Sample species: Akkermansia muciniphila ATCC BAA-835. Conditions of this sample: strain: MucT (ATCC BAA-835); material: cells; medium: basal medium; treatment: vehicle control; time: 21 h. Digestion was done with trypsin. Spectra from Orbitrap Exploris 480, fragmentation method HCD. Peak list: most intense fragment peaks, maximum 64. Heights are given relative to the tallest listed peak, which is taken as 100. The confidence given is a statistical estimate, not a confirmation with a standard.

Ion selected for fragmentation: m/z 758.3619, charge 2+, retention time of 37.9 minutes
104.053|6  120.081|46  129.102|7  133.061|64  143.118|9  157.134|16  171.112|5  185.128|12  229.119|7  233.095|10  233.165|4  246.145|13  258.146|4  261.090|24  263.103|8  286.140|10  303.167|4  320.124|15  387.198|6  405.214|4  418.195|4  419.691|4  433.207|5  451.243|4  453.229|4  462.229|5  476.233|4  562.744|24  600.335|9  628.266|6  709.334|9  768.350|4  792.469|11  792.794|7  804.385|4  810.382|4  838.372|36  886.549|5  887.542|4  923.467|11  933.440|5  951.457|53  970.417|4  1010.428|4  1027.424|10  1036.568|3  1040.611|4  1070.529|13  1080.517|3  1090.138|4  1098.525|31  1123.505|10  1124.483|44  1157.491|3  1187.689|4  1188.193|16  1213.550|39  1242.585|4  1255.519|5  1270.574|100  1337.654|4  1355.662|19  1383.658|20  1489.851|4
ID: FFREEELFDGLN
Confidence: confident
PTMs: none
Theoretical neutral mass: 1514.7042 Da
Bond coverage: 8 of 11
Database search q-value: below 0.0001
Protein: nucleoside-diphosphate kinase (Amuc_1580, B2ULL3)
Protein positions: 140-151
Species: Akkermansia muciniphila
Observed mass: 1514.709 Da
Ions assigned: 120.08 (F immonium), 133.06 (y1), 143.12 (int GL-CO), 171.11 (int GL), 229.12 (y2-NH3), 246.15 (y2), 263.10 (int FD), 286.14 (y3-NH3), 303.17 (y3), 320.12 (int FDG), 418.20 (y4), 419.69 (b6^2), 433.21 (int LFDG), 451.24 (b3), 476.23 (b7^2), 709.33 (b5), 810.38 (a6), 838.37 (b6), 923.47 (a7), 933.44 (b7-H2O), 951.46 (b7), 1070.53 (a8), 1080.52 (b8-H2O), 1098.53 (b8), 1213.55 (b9), 1242.59 (a10), 1270.57 (b10), 1355.66 (a11), 1383.66 (b11)
Looks chimeric with: MEMPGSDEWFMR, 2+, precursor 758.31. Ions: 261.09 (b2), 453.23 (y3), 768.35 (y5), 1027.42 (y8), 1124.48 (y9), 1255.52 (y10)